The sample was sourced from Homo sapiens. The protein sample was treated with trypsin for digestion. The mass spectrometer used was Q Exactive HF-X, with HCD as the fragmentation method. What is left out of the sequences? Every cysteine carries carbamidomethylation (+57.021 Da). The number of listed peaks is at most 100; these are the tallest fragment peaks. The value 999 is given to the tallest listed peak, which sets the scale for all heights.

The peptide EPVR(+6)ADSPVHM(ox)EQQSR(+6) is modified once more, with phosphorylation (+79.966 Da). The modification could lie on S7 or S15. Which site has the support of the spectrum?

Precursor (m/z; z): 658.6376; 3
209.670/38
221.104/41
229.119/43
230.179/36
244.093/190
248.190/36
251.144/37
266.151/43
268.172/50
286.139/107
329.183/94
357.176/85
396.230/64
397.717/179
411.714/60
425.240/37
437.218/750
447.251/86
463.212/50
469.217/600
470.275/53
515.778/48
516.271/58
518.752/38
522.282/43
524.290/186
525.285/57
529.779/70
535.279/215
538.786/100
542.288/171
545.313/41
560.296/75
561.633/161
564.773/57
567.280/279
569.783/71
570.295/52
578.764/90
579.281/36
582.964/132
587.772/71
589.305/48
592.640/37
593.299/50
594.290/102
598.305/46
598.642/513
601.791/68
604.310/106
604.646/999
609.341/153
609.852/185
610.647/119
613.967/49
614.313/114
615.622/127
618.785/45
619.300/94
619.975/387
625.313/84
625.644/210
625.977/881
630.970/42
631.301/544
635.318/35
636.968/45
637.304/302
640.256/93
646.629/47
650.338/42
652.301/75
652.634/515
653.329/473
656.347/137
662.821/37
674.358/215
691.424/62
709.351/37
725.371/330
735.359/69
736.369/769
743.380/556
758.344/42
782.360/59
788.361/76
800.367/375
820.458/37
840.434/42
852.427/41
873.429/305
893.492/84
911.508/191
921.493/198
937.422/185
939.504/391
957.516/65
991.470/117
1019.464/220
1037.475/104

y7^2+ at 469.217, y5 at 653.329 and y6 at 800.367 can be explained by S7 but not by S15. The site is S7: EPVR(+6)ADS(ph)PVHM(ox)EQQSR(+6).

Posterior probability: 99%
Interpreted peaks: 251.144 is y2-NH3, 268.172 is y2, 396.230 is y3, 437.218 is y7-CH4SO^2+, 469.217 is y7^2+, 518.752 is y8^2+, 524.290 is y4, 535.279 is y9-CH4SO^2+, 538.786 is b10-H3PO4^2+, 545.313 is int. PVR(+6)AD, 567.280 is y9^2+, 578.764 is b10-H2O^2+, 587.772 is b10^2+, 601.791 is y10-H3PO4^2+, 615.622 is y15^3+, 625.977 is precursor-H3PO4^3+, 635.318 is y5-H2O, 637.304 is precursor-CH4SO^3+, 652.634 is precursor-H2O^3+, 653.329 is y5, 656.347 is b6-H2O, 674.358 is b6, 736.369 is y6-CH4SO, 743.380 is b7-H3PO4, 782.360 is y6-H2O, 800.367 is y6, 840.434 is b8-H3PO4, 873.429 is y7-CH4SO, 937.422 is y7, 939.504 is b9-H3PO4, 1019.464 is b9-H2O, 1037.475 is b9